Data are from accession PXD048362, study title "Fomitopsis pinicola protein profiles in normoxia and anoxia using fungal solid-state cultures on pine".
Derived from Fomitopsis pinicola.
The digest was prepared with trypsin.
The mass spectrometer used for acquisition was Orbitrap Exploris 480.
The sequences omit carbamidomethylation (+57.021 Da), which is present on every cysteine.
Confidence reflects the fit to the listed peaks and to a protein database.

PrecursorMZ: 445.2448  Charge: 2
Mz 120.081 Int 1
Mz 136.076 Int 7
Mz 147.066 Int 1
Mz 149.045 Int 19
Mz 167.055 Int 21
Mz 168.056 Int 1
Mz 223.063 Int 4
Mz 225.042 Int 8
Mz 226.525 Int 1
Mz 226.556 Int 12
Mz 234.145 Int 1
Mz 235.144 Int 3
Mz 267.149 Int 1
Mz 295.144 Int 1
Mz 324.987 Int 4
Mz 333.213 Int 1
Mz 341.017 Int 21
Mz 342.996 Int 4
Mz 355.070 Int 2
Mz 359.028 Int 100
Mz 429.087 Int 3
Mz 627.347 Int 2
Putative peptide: YVFFVSK
Chance of being right: 90%
Mods: none | Elemental formula: C46H64N8O10 | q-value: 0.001 | From protein: FACT complex subunit POB3 (FOMPIDRAFT_1128358, S8E236) | Location: 376-382 | Measured neutral mass: 888.475 Da | Order not fixed by the main ion series: Y1-V2, S6-K7
Assigned peaks:
120.081,Imm-F
136.076,Imm-Y
234.145,y2+
235.144,a2+
333.213,y3+
627.347,y5+